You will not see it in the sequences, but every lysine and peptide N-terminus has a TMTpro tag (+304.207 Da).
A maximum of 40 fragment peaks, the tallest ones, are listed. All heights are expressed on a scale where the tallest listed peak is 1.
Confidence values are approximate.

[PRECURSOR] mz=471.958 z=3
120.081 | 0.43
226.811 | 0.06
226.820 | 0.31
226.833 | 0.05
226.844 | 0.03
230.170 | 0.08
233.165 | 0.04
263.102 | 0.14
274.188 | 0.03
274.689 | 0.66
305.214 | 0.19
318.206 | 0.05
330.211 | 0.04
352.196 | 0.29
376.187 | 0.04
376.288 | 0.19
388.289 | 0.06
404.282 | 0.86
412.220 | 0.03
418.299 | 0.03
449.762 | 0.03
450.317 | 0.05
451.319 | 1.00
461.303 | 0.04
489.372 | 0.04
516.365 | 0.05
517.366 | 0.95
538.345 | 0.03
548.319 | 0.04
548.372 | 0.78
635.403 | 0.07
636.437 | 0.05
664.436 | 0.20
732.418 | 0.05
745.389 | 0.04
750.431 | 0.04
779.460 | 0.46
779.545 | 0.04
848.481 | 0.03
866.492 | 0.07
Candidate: VLFDSPK - 99%
Formula: C54[13C]14H110N10[15N]4O17 | Explained intensity: 82% | Backbone bonds with an ion: 6 of 6 | Organism: Bdellovibrio bacteriovorus | Observed mass: 1412.852 Da | Residues whose order the peaks leave open: none
Marked peaks: 120.081 F immonium, 263.102 int. FD, 274.689 y2²⁺, 305.214 intact tag, 318.206 y3²⁺, 376.187 int. LFD, 376.288 a1, 404.282 b1, 451.319 y1, 489.372 a2, 517.366 b2, 548.372 y2, 635.403 y3, 636.437 a3, 664.436 b3, 732.418 y4-H2O, 750.431 y4, 779.460 b4, 848.481 b5-H2O, 866.492 b5

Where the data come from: Sample origin: Bdellovibrio bacteriovorus HD100. Sample details: strain: HD100 and K-12 MG1655; material: cell pellet; genotype: wild type; medium: Ca/HEPES buffer. Protease for the digest: trypsin. The measurements were made on Orbitrap Fusion Lumos.